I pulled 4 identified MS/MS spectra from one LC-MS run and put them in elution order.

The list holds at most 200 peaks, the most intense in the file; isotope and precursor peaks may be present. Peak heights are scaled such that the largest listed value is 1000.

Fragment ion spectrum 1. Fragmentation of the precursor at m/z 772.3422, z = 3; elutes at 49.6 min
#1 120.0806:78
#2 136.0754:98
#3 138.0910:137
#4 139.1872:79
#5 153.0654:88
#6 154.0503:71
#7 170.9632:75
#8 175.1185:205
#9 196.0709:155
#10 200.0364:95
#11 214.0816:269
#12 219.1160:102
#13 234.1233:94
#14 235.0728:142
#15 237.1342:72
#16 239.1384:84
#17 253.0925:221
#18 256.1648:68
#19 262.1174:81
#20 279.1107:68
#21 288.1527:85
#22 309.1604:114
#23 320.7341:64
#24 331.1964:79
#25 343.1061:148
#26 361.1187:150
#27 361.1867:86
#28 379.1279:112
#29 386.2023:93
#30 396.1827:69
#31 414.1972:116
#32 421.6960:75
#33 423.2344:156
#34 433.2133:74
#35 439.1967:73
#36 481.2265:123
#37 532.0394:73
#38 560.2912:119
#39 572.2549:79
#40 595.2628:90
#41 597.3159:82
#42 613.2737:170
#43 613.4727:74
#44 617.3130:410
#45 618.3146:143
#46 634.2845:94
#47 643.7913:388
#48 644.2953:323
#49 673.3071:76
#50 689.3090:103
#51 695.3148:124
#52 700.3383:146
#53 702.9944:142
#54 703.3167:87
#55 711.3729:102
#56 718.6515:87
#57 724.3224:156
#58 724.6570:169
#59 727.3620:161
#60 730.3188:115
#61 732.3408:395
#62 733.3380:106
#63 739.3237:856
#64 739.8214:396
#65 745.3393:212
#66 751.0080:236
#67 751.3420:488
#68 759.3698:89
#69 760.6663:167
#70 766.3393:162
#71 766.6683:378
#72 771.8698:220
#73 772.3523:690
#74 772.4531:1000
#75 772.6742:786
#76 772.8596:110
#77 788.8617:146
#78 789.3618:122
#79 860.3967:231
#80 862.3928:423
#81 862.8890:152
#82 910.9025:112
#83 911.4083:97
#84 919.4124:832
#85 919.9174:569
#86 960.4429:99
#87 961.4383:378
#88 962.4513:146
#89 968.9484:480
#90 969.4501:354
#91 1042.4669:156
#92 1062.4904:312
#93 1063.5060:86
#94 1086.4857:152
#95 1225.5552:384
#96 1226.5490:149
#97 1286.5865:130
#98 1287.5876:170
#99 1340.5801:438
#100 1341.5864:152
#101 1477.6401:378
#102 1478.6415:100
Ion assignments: y1 +R (175.1185); y3 +TF (423.2344); y4 +H (560.2912); y5 +G (617.3130); y5++ (309.1604); y6 +D (732.3408); y7 +Q (860.3967); y8 +T (961.4383); y8++ (481.2265); y9 +T (1062.4904); y10 +Y (1225.5552); y11 +D (1340.5801); y12 +H (1477.6401); y12++ (739.3237); y13++ +V (788.8617); y14++ +F (862.3928); y15++ +N (919.4124); y16++ +V (968.9484); y17++ +M[Oxidation] (1042.4669); y17+++ (695.3148); y18+++ +S (724.3224); b4 (379.1279); y7-H2O++ (421.6960); y12-H2O++ (730.3188); y15-NH3++ (910.9025); y16-NH3++ (960.4429); b3-H2O (214.0816); b4-H2O (361.1187); b5-CH4SO (414.1972); precursor-CH4SO+++ (751.0080); precursor-H2O+++ (766.3393); precursor-NH3+++ (766.6683); int NF-CO (234.1233); int SM[Oxidation] (235.0728); int VH (237.1342); int HD (253.0925); int NF (262.1174); int VNF (361.1867); imm(F) (120.0806); imm(Y) (136.0754); y5 M+1 (618.3146); y18+++ M+1 (724.6570); y6 M+1 (733.3380); y12++ M+1 (739.8214); precursor-CH4SO+++ M+1 (751.3420); y13++ M+1 (789.3618); y14++ M+1 (862.8890); y15-NH3++ M+1 (911.4083); y15++ M+1 (919.9174); y16++ M+1 (969.4501); y10 M+1 (1226.5490); y11 M+1 (1341.5864); y12 M+1 (1478.6415)
Shortlist:
  GSSM[Oxidation]VNFVHDYTTQDGHTFR, probability 99%
Modified residues: oxidation on M4
Chemical formula: C99H143N29O34S
Explained intensity: 61%
Cleavages seen: 17 of 19
Order taken from the database: G1-S2, T18-F19

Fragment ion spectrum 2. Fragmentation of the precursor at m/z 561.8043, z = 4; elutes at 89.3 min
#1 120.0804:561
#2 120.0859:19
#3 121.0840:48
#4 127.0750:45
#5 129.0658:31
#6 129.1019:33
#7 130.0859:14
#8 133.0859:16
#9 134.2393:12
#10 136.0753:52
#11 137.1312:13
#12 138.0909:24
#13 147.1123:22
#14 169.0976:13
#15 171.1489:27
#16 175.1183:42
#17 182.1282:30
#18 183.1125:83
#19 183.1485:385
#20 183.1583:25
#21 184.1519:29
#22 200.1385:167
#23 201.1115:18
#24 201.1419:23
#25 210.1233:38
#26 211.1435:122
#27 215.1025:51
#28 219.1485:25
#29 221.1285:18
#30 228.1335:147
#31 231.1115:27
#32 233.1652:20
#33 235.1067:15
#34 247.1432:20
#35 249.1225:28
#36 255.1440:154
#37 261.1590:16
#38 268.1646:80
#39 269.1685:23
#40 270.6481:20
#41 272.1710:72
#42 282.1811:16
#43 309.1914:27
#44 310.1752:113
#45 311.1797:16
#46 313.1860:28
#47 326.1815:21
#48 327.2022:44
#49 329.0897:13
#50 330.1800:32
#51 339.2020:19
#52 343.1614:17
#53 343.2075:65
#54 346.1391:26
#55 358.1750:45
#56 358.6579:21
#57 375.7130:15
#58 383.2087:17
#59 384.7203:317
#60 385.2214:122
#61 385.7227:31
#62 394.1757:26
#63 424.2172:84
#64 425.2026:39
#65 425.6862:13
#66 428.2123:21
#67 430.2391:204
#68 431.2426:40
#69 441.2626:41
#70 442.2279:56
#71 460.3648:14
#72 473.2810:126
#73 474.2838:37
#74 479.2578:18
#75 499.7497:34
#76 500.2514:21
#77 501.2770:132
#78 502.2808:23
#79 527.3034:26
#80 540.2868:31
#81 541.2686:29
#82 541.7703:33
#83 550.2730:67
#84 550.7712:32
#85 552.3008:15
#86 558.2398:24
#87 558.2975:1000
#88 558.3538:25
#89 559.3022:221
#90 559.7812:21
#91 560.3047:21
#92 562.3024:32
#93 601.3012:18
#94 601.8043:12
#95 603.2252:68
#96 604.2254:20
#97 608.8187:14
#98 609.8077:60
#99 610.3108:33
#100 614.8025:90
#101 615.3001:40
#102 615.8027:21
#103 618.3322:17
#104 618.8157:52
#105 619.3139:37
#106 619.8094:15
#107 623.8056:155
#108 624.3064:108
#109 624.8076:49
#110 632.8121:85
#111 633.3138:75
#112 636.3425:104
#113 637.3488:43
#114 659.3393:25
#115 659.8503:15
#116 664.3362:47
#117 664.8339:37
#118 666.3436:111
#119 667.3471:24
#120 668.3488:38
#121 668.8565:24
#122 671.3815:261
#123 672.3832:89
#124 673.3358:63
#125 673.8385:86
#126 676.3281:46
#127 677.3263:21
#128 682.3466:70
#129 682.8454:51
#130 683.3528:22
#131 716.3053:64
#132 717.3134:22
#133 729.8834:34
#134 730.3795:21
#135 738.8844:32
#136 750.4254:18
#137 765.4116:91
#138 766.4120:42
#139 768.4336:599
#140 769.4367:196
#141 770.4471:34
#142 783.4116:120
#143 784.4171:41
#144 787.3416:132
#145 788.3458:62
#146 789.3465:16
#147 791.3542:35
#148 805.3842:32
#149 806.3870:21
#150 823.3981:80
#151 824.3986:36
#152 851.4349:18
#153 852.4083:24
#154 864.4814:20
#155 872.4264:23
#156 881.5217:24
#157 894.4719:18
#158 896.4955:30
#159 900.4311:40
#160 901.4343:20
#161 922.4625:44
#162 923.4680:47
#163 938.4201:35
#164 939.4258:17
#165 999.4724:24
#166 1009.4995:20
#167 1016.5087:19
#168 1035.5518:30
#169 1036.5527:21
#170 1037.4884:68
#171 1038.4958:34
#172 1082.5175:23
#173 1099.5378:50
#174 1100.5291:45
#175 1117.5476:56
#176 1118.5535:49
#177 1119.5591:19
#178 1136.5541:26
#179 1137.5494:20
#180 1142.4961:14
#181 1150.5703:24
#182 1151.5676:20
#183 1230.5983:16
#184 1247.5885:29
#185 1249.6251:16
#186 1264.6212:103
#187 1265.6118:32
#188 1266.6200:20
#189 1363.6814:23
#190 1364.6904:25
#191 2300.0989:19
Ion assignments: y1 +R (175.1183); y2 +P (272.1710); y3 +A (343.2075); y4 +S (430.2391); y5 +A (501.2770); y6 +G (558.2975); y7 +I (671.3815); y8 +P (768.4336); y8++ (384.7203); y9 +L (881.5217); y9++ (441.2626); b2 +QV (228.1335); b3 +V (327.2022); b4 +D (442.2279); b9 (1016.5087); b10 +T (1117.5476); b11 +F (1264.6212); b11++ (632.8121); b12 +V (1363.6814); b12++ (682.3466); b13++ +L (738.8844); b20++ (1035.5518); y2-NH3 (255.1440); y3-NH3 (326.1815); y6-H2O (540.2868); y6-NH3 (541.2686); y6-H2O++ (270.6481); y8-H2O (750.4254); y8-H2O++ (375.7130); b2-H2O (210.1233); b3-H2O (309.1914); b3-NH3 (310.1752); b4-H2O (424.2172); b4-NH3 (425.2026); b8-NH3 (852.4083); b9-NH3 (999.4724); b9-H2O++ (499.7497); b10-H2O (1099.5378); b10-H2O++ (550.2730); b11-NH3 (1247.5885); b11-H2O++ (623.8056); b12-H2O++ (673.3358); b12-NH3++ (673.8385); b13-H2O++ (729.8834); a2 (200.1385); int GA (129.0658); int AP (169.0976); int LP-CO (183.1485); int LP (211.1435); int VD (215.1025); int FV-CO (219.1485); int FT-CO (221.1285); int FT-H2O (231.1115); int FV (247.1432); int FT (249.1225); int PIG (268.1646); int PSK (313.1860); int PIGA (339.2020); int DPSK (428.2123); int PSKDFT (676.3281); imm(F) (120.0804); imm(F) M+1 (121.0840); int LP-CO M+1 (184.1519); a2 M+1 (201.1419); int PIG M+1 (269.1685); b3-NH3 M+1 (311.1797); y8++ M+1 (385.2214); y8++ M+2 (385.7227); y4 M+1 (431.2426); b9-H2O++ M+1 (500.2514); y5 M+1 (502.2808); b10-H2O++ M+1 (550.7712); y6 M+1 (559.3022); y6 M+2 (560.3047); b11-H2O++ M+1 (624.3064); b11-H2O++ M+2 (624.8076); b11++ M+1 (633.3138); y7 M+1 (672.3832); int PSKDFT M+1 (677.3263); b12++ M+1 (682.8454); b12++ M+2 (683.3528); b13-H2O++ M+1 (730.3795); y8 M+1 (769.4367); y8 M+2 (770.4471); b10 M+1 (1118.5535); b10 M+2 (1119.5591); b12 M+1 (1364.6904)
Shortlist:
  QVVDPSKDFTFVLPIGASAPR, probability 99%
Modified residues: none
Chemical formula: C103H162N26O30
Explained intensity: 68%
Cleavages seen: 15 of 20
Order taken from the database: Q1-V2, P5-F9

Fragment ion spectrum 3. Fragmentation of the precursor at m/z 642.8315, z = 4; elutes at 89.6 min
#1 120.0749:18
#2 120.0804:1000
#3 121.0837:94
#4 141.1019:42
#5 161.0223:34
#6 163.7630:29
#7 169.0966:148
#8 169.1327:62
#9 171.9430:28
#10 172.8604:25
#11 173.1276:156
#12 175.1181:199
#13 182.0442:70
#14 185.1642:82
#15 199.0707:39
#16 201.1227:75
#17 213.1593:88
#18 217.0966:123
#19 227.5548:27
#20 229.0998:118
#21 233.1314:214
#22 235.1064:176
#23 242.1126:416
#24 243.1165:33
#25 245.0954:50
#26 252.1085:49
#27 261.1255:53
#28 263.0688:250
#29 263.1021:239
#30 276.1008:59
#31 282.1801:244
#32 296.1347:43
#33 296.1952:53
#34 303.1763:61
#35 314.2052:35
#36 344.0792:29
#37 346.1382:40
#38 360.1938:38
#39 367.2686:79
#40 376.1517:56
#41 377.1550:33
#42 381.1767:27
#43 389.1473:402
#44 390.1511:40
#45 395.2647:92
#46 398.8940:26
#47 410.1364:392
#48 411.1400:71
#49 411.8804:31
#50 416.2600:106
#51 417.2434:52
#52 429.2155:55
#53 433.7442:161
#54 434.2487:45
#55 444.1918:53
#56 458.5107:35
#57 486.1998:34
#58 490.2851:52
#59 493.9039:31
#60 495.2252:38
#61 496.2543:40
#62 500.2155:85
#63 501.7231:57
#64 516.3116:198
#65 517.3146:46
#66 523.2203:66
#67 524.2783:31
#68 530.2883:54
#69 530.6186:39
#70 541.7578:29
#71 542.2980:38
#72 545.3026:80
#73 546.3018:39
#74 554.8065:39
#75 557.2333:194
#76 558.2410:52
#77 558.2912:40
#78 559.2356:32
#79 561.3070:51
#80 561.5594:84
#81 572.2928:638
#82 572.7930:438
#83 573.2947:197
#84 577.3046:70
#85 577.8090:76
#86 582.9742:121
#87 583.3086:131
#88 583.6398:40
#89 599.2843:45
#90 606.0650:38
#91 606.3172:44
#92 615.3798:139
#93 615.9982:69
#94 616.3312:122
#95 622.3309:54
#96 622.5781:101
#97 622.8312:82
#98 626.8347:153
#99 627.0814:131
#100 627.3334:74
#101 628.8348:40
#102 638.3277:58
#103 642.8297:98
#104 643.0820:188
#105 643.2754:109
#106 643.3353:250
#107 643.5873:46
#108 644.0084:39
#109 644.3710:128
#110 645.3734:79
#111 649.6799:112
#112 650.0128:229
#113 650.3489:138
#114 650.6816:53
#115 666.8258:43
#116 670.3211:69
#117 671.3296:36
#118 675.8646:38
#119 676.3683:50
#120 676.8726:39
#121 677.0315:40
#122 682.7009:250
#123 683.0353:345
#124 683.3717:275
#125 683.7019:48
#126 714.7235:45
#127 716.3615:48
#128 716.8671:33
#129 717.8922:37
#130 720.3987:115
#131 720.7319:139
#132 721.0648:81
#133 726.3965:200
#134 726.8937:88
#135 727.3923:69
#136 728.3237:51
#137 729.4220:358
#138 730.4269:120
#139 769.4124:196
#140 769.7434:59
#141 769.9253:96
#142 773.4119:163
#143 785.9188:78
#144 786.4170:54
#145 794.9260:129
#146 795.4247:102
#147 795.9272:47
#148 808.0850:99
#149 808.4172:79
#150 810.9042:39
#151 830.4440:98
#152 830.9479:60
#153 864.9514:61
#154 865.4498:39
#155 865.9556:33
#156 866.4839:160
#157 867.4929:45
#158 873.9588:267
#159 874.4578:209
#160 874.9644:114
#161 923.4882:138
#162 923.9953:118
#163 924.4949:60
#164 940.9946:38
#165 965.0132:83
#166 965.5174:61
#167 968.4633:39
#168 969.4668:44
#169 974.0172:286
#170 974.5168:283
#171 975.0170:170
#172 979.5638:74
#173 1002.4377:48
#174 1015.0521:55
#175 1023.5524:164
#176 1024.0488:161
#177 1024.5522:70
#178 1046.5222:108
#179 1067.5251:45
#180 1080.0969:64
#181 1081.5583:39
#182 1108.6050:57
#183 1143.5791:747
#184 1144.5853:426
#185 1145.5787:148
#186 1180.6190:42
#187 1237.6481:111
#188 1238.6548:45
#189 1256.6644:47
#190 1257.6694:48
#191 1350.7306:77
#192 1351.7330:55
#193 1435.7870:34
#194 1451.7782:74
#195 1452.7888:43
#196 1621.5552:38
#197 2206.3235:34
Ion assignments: y1 +R (175.1181); y3 +IE (417.2434); y4 +V (516.3116); y5 +V (615.3798); y6 +N (729.4220); y7 +H (866.4839); y7++ (433.7442); y8 +L (979.5638); y8++ (490.2851); y9 +E (1108.6050); y9++ (554.8065); y10 +E (1237.6481); y11 +L (1350.7306); y11++ (675.8646); y12 +T (1451.7782); y12++ (726.3965); y13++ +H (794.9260); y13+++ (530.2883); y14++ +A (830.4440); y15++ +S (873.9588); y15+++ (582.9742); y16++ +V (923.4882); y16+++ (615.9982); y17++ +T (974.0172); y17+++ (649.6799); y18++ +V (1023.5524); y18+++ (682.7009); y19++ +I (1080.0969); y19+++ (720.3987); y20+++ +M[Oxidation] (769.4124); y20++++ (577.3046); y21++++ +D (606.0650); b2 +FD (263.1021); b3 +M[Oxidation] (410.1364); b4 +I (523.2203); y13-H2O++ (785.9188); y15-H2O++ (864.9514); y17-H2O++ (965.0132); b3-CH4SO (346.1382); b5-CH4SO (558.2912); b17-H2O++ (968.4633); b19-H2O++ (1067.5251); a2 (235.1064); a4 (495.2252); precursor-CH4SO++++ (626.8347); precursor-H2O++++ (638.3277); precursor++++ (642.8297); int VT-CO (173.1276); int IV-CO (185.1642); int VT (201.1227); int IV (213.1593); int M[Oxidation]I-CO (233.1314); int HN (252.1085); int M[Oxidation]I (261.1255); int DM[Oxidation] (263.0688); int SAH (296.1347); int IVT-H2O (296.1952); int IVT (314.2052); int M[Oxidation]IV (360.1938); int DM[Oxidation]I (376.1517); imm(F) (120.0804); imm(F) M+1 (121.0837); b3 M+1 (411.1400); y7++ M+1 (434.2487); y4 M+1 (517.3146); y13+++ M+1 (530.6186); y15+++ M+1 (583.3086); y15+++ M+2 (583.6398); y21++++ M+1 (606.3172); y16+++ M+1 (616.3312); precursor-CH4SO++++ M+1 (627.0814); precursor-CH4SO++++ M+2 (627.3334); precursor++++ M+1 (643.0820); precursor++++ M+2 (643.3353); precursor++++ M+3 (643.5873); y17+++ M+1 (650.0128); y17+++ M+2 (650.3489); y17+++ M+3 (650.6816); y11++ M+1 (676.3683); y11++ M+2 (676.8726); y18+++ M+1 (683.0353); y18+++ M+2 (683.3717); y18+++ M+3 (683.7019); y19+++ M+1 (720.7319); y19+++ M+2 (721.0648); y12++ M+1 (726.8937); y12++ M+2 (727.3923); y6 M+1 (730.4269); y20+++ M+1 (769.7434); y13-H2O++ M+1 (786.4170); y13++ M+1 (795.4247); y13++ M+2 (795.9272); y14++ M+1 (830.9479); y15-H2O++ M+1 (865.4498); y15-H2O++ M+2 (865.9556); y7 M+1 (867.4929); y15++ M+1 (874.4578); y15++ M+2 (874.9644); y16++ M+1 (923.9953); y16++ M+2 (924.4949); y17-H2O++ M+1 (965.5174); y17++ M+1 (974.5168); y17++ M+2 (975.0170); y18++ M+1 (1024.0488); y18++ M+2 (1024.5522); y10 M+1 (1238.6548); y11 M+1 (1351.7330); y12 M+1 (1452.7888)
Shortlist:
  FDM[Oxidation]IVTVSAHTLEELHNVVIER, probability 99%
Modified residues: oxidation on M3
Chemical formula: C113H182N30O36S
Explained intensity: 61%
Cleavages seen: 20 of 21
Order taken from the database: I20-E21

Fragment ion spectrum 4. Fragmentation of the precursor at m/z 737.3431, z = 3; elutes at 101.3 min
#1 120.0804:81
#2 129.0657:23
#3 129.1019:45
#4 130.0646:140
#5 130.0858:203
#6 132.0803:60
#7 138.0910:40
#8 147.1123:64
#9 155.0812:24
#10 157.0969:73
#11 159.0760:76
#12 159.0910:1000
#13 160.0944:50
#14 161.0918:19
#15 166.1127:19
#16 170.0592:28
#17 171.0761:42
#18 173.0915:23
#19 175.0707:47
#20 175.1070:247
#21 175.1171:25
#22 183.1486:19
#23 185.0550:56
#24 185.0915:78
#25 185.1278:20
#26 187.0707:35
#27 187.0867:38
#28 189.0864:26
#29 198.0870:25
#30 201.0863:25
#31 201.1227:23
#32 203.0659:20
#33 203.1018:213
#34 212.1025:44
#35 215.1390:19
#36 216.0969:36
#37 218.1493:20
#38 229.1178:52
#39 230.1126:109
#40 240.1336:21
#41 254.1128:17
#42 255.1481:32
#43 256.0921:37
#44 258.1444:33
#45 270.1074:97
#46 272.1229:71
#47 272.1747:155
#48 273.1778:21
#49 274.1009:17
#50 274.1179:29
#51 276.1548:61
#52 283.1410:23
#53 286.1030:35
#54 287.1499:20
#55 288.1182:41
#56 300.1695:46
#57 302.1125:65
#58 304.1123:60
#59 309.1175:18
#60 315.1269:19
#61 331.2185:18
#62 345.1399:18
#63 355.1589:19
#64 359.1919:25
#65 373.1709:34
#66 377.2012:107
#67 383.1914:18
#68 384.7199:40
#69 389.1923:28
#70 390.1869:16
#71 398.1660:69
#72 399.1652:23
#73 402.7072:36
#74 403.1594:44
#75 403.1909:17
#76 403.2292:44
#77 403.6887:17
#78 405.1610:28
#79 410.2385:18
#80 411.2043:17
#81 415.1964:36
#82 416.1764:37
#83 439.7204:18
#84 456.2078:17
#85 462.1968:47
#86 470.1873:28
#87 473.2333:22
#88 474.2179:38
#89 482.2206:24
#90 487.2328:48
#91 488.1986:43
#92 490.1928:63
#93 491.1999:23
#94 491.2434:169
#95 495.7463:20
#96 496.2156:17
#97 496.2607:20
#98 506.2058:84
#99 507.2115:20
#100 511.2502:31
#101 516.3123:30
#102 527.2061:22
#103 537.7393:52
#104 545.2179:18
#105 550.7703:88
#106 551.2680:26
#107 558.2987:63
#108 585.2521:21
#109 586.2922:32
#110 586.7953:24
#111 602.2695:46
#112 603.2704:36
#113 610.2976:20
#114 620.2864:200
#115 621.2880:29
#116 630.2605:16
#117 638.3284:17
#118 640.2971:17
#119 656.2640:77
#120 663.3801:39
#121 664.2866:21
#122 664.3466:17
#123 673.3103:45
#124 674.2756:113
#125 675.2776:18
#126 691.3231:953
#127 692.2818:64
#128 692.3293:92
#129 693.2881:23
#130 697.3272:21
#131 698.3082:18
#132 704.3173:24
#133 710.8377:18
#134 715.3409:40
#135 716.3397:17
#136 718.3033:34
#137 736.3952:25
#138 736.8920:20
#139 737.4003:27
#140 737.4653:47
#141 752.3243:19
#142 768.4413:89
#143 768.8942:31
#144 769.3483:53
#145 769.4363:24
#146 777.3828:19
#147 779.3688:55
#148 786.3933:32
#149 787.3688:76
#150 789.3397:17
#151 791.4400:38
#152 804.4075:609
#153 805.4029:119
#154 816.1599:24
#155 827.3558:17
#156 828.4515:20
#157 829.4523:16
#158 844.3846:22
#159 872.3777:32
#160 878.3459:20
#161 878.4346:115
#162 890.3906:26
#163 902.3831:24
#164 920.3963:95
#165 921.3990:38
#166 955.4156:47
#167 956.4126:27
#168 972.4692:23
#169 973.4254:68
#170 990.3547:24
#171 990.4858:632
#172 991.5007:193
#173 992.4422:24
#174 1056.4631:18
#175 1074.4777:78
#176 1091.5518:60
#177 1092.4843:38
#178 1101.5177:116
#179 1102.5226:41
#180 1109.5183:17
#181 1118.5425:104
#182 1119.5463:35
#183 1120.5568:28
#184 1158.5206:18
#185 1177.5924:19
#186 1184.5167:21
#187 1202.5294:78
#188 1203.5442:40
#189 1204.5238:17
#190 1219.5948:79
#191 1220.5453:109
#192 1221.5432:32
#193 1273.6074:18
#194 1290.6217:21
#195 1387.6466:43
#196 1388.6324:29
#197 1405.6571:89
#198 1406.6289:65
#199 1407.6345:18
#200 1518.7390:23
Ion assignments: y1 +K (147.1123); y2 +E (276.1548); y3 +T (377.2012); y4 +N (491.2434); y5 +E (620.2864); y6 +A (691.3231); y7 +I (804.4075); y7++ (402.7072); y8 +W (990.4858); y8++ (495.7463); y9 +Q (1118.5425); y10 +T (1219.5948); y10++ (610.2976); y11 +A (1290.6217); y12 +D (1405.6571); y13 +I (1518.7390); b2 +TT (203.1018); b5 +STD (506.2058); b6 +W (692.2818); b8 +ID (920.3963); b10 +AT (1092.4843); b11 +Q (1220.5453); b12 +W (1406.6289); y1-H2O (129.1019); y1-NH3 (130.0858); y2-H2O (258.1444); y3-H2O (359.1919); y4-H2O (473.2333); y4-NH3 (474.2179); y5-H2O (602.2695); y6-H2O (673.3103); y7-H2O (786.3933); y8-H2O (972.4692); y8-NH3++ (487.2328); y9-NH3 (1101.5177); y9-H2O++ (550.7703); y11-NH3 (1273.6074); y12-H2O (1387.6466); b2-H2O (185.0915); b3-H2O (272.1229); b4-H2O (373.1709); b5-H2O (488.1986); b6-H2O (674.2756); b8-H2O (902.3831); b9-H2O (973.4254); b10-H2O (1074.4777); b11-H2O (1202.5294); a2 (175.1070); a6 (664.2866); int AT-H2O (155.0812); int DA-CO (159.0760); int TS-CO (161.0918); int TS-H2O (171.0761); int AT (173.0915); int IA (185.1278); int DA (187.0707); int TS (189.0864); int NT-H2O (198.0870); int AE (201.0863); int ID-CO (201.1227); int TQ-H2O (212.1025); int NT (216.0969); int ID (229.1178); int TQ (230.1126); int DAT-H2O (270.1074); int WI-CO (272.1747); int DW-CO (274.1179); int STD-H2O (286.1030); int DAT (288.1182); int WI (300.1695); int DW (302.1125); int STD (304.1123); int AEN (315.1269); int ENT (345.1399); int TDW (403.1594); int TSTD (405.1610); int DWI (415.1964); int DATQ (416.1764); int STDW (490.1928); imm(W) (159.0910); imm(W) M+1 (160.0944); int WI-CO M+1 (273.1778); int STDW M+1 (491.1999); b5 M+1 (507.2115); y9-H2O++ M+1 (551.2680); y5-H2O M+1 (603.2704); y5 M+1 (621.2880); b6-H2O M+1 (675.2776); y6 M+1 (692.3293); b6 M+1 (693.2881); b8 M+1 (921.3990); y9-NH3 M+1 (1102.5226); y9 M+1 (1119.5463); y9 M+2 (1120.5568); b11 M+1 (1221.5432); b12 M+1 (1407.6345)
Shortlist:
  TTSTDWIDATQWIAENTEK, probability 99%
Modified residues: none
Chemical formula: C96H144N24O36
Explained intensity: 70%
Cleavages seen: 15 of 18
Order taken from the database: S3-D5

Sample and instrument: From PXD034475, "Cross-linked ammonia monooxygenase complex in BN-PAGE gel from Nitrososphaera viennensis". Source organism: Nitrososphaera viennensis EN76. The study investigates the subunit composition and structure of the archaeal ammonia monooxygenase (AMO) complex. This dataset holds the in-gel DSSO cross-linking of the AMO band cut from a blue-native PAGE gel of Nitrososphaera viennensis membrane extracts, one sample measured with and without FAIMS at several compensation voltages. Membranes from ultracentrifugation, DDM extraction, BN-PAGE; AMO band cut and cross-linked in-gel with DSSO, trypsin digestion; nano-LC (UltiMate 3000 RSLC) on Q Exactive HF-X, with or without FAIMS at CV -40/-55/-70 V. Recorded for this sample: strain: EN76; material: membrane protein complex (ammonia monooxygenase band); treatment: DSSO cross-linking; medium: freshwater medium with ammonium chloride and pyruvate, continuous culture; extract: DDM membrane extract, BN-PAGE band 7. Digestion: trypsin. Fragmentation was carried out by HCD.